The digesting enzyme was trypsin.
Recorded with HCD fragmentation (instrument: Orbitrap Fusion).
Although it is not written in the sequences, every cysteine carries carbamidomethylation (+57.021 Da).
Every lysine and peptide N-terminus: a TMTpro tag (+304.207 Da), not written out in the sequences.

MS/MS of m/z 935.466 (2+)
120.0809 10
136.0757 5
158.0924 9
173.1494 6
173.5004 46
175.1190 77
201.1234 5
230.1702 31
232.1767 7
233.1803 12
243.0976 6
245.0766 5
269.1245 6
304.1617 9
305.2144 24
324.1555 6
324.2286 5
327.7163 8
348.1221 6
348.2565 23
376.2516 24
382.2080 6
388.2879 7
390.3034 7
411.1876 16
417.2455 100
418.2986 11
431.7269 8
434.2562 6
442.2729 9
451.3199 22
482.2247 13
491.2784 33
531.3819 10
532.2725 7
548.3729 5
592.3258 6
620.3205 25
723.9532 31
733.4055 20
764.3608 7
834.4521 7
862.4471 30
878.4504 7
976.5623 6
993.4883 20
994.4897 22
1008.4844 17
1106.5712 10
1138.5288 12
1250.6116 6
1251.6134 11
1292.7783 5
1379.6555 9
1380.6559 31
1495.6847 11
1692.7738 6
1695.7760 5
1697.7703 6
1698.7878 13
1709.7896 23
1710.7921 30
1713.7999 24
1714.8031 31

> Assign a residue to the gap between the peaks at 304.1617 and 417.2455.
Measured gap 113.0838 versus residue mass 113.0841: a match to leucine or isoleucine (L/I).

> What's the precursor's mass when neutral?
By the relation M = (m/z − 1.00728) × 2, M is 1868.917 Da.

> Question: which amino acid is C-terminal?
Arginine [R].

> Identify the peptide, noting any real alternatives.
ADEIEMIMTDLER
Certainty: secure, 99%

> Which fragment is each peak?
y1-NH3 158.0924, y1 175.1190, DE internal 245.0766, y2 304.1617, cleaved tag 305.2144, MTD internal 348.1221, a1 348.2565, b1 376.2516, y3 417.2455, b2 491.2784, y4 532.2725, a3 592.3258, b3 620.3205, b4 733.4055, y6 764.3608, a5 834.4521, b5 862.4471, b6 993.4883, b6+i 994.4897, y8 1008.4844, b7 1106.5712, y10 1250.6116, y11 1379.6555

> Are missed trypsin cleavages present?
No site was missed.

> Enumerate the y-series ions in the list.
y1, y2, y3, y4, y6, y8, y10 and y11.